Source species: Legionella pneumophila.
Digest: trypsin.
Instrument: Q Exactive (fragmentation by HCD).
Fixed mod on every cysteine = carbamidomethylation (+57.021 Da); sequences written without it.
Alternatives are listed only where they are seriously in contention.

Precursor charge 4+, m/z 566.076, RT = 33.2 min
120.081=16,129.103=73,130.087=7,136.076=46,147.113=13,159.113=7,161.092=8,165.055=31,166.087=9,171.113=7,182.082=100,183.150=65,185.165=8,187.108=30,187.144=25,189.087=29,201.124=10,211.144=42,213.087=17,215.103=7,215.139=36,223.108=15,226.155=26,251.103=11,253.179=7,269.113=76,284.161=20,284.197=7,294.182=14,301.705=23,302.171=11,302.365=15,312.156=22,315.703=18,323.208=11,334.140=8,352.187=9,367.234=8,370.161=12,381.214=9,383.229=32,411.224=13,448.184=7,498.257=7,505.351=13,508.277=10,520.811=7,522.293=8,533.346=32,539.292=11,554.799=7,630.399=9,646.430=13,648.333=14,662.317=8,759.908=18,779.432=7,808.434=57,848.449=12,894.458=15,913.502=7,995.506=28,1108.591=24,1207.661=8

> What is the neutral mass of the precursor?
2260.275 Da, which is the difference m/z − 1.00728 multiplied by 4.

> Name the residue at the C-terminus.
Lysine, written K.

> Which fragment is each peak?
mz,ion
147.11,y1 +K
294.18,y2 +F
522.29,y4 +EV
779.43,y6 +EK
894.46,y7 +D
995.51,y8 +T
498.26,y8^2
1108.59,y9 +I
554.80,y9^2
1207.66,y10 +V
759.91,y13^2 +PDV
808.43,y14^2 +P
539.29,y14^3
913.50,y16^2 +PL
211.14,b2 +LP
533.35,b5 +PKP
646.43,b6 +L
129.10,y1-18
130.09,y1-17
381.21,y6-18^2
183.15,a2
505.35,a5
312.16,PDV internal
323.21,PPK internal
411.22,PDVV internal
508.28,PPDVV internal
630.40,PPKPLP internal
120.08,Imm-F

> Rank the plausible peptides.
1) LPPKPLPPDVVITDEKEVFK [almost certain, 99%]

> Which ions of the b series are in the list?
b2, b5 and b6.